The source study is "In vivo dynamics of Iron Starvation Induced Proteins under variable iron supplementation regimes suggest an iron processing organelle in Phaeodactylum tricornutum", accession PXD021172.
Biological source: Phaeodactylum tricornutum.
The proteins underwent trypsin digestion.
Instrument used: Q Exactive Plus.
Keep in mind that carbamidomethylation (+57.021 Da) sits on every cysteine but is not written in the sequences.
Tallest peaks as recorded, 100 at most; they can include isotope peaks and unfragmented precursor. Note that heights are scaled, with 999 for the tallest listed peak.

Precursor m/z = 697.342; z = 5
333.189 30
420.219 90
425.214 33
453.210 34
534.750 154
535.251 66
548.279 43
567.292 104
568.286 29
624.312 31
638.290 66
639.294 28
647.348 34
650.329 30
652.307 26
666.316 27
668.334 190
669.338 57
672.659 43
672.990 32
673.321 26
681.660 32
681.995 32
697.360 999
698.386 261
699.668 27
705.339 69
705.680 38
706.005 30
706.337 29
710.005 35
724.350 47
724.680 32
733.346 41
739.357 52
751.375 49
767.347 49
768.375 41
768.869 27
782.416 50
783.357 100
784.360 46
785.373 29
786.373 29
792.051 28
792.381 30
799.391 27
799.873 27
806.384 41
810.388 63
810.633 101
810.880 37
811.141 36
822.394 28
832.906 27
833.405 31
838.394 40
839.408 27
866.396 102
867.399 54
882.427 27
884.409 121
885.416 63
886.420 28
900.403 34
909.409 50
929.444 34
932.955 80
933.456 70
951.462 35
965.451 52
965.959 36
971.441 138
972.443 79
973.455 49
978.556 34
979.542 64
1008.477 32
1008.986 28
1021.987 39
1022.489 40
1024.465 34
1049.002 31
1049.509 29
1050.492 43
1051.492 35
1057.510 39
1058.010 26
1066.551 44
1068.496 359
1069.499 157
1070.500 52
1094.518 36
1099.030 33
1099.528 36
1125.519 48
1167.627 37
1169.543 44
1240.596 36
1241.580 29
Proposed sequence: TVVTDHNAIDLDQAKIEDLLATPSTDTFSSAR, carrying a potassium ion in place of a proton (+37.956 Da) at an undetermined site
Match confidence: low, 40%
Marked peaks: y3 at 333.189 | y4 at 420.219 | y5 at 567.292 | y6 at 668.334 | y7 at 783.357 | y8 at 884.409 | y9 at 971.441 | y10 at 1068.496 | y10++ at 534.750 | y11 at 1169.543 | y24+++ at 882.427 | b17++ at 951.462 | y6-H2O at 650.329 | y8-H2O at 866.396 | y10-H2O at 1050.492 | int. VTDH at 453.210 | y10++ M+1 at 535.251 | y6 M+1 at 669.338 | y7 M+1 at 784.360 | y8-H2O M+1 at 867.399 | y8 M+1 at 885.416 | y8 M+2 at 886.420 | y9 M+1 at 972.443 | y9 M+2 at 973.455 | y10-H2O M+1 at 1051.492 | y10 M+1 at 1069.499 | y10 M+2 at 1070.500